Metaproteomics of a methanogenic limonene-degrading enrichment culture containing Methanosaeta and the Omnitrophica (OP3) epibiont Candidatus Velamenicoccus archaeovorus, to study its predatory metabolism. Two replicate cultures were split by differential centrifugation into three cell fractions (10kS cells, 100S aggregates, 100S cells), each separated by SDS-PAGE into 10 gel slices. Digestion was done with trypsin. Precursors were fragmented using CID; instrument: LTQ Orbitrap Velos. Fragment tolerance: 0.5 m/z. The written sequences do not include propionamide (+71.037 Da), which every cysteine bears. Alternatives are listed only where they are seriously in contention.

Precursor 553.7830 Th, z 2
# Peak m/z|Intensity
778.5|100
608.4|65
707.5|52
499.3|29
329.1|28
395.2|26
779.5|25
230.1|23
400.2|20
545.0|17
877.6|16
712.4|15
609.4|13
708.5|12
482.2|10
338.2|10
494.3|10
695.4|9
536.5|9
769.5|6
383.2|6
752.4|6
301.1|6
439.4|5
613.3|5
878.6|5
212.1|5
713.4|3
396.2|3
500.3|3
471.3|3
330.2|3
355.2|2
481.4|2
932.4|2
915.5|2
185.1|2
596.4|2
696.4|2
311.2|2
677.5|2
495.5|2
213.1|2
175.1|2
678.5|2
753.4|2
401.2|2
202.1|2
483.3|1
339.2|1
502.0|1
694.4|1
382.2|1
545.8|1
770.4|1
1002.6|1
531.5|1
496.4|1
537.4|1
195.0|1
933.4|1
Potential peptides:
  DNVAVNVGYR (firm, 99%)
Modifications: none; Chemical formula: C47H75N15O16; Precursor error: -0.2 ppm; Intensity explained: 94%; Bond coverage: 8 of 9; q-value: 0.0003; Neutral mass: 1105.551 Da; Order not shown by the fragments: D1-N2
Peak annotations:
175.1	y1
212.1	b2-H2O
230.1	b2
301.1	a3
329.1	b3
338.2	y2
383.2	b4-NH3
395.2	y3
396.2	y3 13C
400.2	b4
401.2	b4 13C
439.4	y8++
471.3	a5
481.4	b5-H2O
482.2	b5-NH3
483.3	b5-NH3 13C
494.3	y4
495.5	y4 13C
499.3	b5
500.3	b5 13C
545.0	parent-H2O++
596.4	b6-NH3
608.4	y5
609.4	y5 13C
613.3	b6
695.4	b7-NH3
696.4	b7-NH3 13C
707.5	y6
708.5	y6 13C
712.4	b7
713.4	b7 13C
752.4	b8-NH3
753.4	b8-NH3 13C
769.5	b8
770.4	b8 13C
778.5	y7
779.5	y7 13C
877.6	y8
878.6	y8 13C
915.5	b9-NH3
932.4	b9
933.4	b9 13C